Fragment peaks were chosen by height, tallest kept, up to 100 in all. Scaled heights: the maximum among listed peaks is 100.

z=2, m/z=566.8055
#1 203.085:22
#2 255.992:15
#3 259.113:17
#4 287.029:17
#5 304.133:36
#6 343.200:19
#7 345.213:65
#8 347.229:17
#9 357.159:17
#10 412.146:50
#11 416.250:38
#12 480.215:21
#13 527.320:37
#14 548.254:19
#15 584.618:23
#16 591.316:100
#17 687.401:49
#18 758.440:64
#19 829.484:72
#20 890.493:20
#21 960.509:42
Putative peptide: TAMAAAK[+72.0211]APTK [75%]
Precursor neutral mass: 1131.596 Da
Fragment assignments: 829.484 = y8+; 345.213 = y3+; 758.440 = y7+; 687.401 = y6+; 960.509 = y9+; 416.250 = y4+; 304.133 = b3+; 203.085 = internal AM; 343.200 = internal AAK[+72.0211]; 357.159 = b4-H2O+

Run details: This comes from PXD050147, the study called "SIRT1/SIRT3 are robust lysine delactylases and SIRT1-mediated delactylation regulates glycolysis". Species of origin: Homo sapiens. Sample details: strain: HepG2; material: cells; health: hepatoblastoma; genotype: SIRT1 knockout; extract: lysine lactylation peptide enrichment (pan anti-Kla). Enzyme used for proteolysis: trypsin. Instrument: Q Exactive HF (fragmentation by HCD).